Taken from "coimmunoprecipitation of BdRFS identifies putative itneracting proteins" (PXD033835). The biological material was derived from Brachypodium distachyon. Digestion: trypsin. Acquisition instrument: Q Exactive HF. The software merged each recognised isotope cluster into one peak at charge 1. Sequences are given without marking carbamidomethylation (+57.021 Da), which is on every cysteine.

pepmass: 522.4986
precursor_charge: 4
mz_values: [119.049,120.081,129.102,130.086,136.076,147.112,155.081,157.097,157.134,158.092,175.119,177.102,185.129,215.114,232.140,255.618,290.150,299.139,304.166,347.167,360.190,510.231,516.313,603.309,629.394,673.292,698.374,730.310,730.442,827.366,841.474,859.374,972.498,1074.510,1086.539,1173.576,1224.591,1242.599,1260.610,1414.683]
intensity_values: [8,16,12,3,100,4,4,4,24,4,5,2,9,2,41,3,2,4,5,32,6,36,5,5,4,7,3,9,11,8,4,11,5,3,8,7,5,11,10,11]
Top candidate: VGFVFREHNSSPGYYDGR
Estimated probability: 0.99
Not ruled out: none
Elemental formula: C94H131N27O28
Precursor error: -0.2 ppm
Bond coverage: 12 of 17
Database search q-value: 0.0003
Order not fixed by the main ion series: V1-G2, V4-H8
Labelled peaks:
| m/z | ion |
|---|---|
| 120.081 | imm(F) |
| 129.102 | a(2) |
| 136.076 | imm(Y) |
| 155.081 | PG internal |
| 157.097 | b(2) |
| 158.092 | y(1)-NH3 |
| 175.119 | y(1) |
| 215.114 | y(2)-NH3 |
| 232.140 | y(2) |
| 255.618 | y(4)++ |
| 304.166 | b(3) |
| 347.167 | y(3) |
| 510.231 | y(4) |
| 673.292 | y(5) |
| 730.310 | y(6) |
| 827.366 | y(7) |
| 972.498 | b(8) |
| 1086.539 | b(9) |
| 1173.576 | b(10) |
| 1242.599 | b(11)-H2O |
| 1260.610 | b(11) |
| 1414.683 | b(13) |